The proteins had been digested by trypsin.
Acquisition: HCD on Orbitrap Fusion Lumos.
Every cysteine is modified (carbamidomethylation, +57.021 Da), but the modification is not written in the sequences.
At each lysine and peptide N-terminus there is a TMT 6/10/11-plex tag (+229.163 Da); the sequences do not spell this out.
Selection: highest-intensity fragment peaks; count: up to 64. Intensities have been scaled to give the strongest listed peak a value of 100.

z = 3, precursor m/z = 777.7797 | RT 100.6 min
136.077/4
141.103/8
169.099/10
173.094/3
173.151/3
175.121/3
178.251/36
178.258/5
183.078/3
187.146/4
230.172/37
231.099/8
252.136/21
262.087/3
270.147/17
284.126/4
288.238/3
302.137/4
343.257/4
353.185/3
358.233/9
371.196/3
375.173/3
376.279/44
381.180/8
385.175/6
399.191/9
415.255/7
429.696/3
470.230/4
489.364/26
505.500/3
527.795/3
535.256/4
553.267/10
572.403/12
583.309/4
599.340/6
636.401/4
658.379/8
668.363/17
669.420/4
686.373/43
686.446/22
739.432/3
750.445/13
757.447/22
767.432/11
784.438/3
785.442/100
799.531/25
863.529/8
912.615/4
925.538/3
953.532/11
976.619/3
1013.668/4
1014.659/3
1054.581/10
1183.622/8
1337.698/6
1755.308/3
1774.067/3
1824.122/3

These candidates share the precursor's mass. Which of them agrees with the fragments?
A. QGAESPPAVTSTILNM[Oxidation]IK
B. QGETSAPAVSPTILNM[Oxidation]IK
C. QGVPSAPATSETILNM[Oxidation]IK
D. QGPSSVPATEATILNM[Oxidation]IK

D. Match counts for b and y ions: 8 for A, 8 for B, 8 for C and 14 for D.

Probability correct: 0.99
Matched peaks: [(376.28, "y(1)"), (489.36, "y(2)"), (636.40, "y(3)"), (750.45, "y(4)"), (863.53, "y(5)"), (976.62, "y(6)"), (358.23, "b(1)"), (415.26, "b(2)"), (599.34, "b(4)"), (686.37, "b(5)"), (785.44, "b(6)"), (953.53, "b(8)"), (1054.58, "b(9)"), (1183.62, "b(10)"), (572.40, "y(3)-CH4SO"), (686.45, "y(4)-CH4SO"), (799.53, "y(5)-CH4SO"), (912.62, "y(6)-CH4SO"), (1013.67, "y(7)-CH4SO"), (668.36, "b(5)-H2O"), (767.43, "b(6)-H2O"), (1337.70, "b(12)-H2O"), (658.38, "a(5)"), (757.45, "a(6)"), (925.54, "a(8)"), (141.10, "int PA-CO"), (169.10, "int PA"), (173.09, "int AT"), (231.10, "int TE"), (252.14, "int PAT-H2O"), (262.09, "int NM[Oxidation]"), (270.15, "int PAT"), (284.13, "int ATE-H2O"), (302.14, "int ATE"), (371.20, "int PSSV"), (375.17, "int LNM[Oxidation]"), (399.19, "int PATE"), (470.23, "int PATEA"), (230.17, "intact tag")]